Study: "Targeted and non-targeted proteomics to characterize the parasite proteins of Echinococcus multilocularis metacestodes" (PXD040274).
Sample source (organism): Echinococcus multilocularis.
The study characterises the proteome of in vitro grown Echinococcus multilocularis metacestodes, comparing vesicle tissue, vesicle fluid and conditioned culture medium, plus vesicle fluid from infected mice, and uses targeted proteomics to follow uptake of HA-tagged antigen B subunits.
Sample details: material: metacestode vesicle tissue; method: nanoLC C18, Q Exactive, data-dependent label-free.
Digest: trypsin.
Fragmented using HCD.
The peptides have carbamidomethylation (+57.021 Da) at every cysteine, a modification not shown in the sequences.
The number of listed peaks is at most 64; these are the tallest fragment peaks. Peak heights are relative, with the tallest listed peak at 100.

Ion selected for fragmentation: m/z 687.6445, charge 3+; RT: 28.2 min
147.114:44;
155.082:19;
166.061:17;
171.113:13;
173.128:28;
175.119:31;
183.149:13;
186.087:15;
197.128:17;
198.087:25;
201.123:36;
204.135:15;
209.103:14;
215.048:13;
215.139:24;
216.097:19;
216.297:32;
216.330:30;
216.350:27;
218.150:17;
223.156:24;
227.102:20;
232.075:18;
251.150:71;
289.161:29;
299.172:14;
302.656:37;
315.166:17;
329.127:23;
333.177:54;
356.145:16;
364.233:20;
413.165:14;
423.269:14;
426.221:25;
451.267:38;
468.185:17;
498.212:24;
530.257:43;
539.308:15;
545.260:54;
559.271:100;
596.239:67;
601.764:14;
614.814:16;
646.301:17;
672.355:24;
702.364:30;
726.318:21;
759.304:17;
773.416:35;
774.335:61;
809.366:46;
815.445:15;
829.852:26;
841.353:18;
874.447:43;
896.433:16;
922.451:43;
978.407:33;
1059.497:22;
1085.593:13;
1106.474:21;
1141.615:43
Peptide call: LGQSQPACLQHDLDCYR
How sure: almost certain
Close rivals: none in contention
Modifications: only the fixed ones; Formula: C85H133N27O29S2; Calculated monoisotopic mass: 2059.9204 Da; Matched intensity: 15%; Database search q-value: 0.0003; Observed mass: 2059.912 Da; Order not shown by the fragments: L1-G2, S4-Q5, P6-L9, L13-D14, C15-Y16
Explained peaks: 171.113 b2 | 175.119 y1 | 299.172 b3 | 498.212 y3 | 601.764 y9-17^2 | 726.318 y5 | 774.335 y12^2 | 829.852 y13-17^2 | 841.353 y6 | 978.407 y7 | 1106.474 y8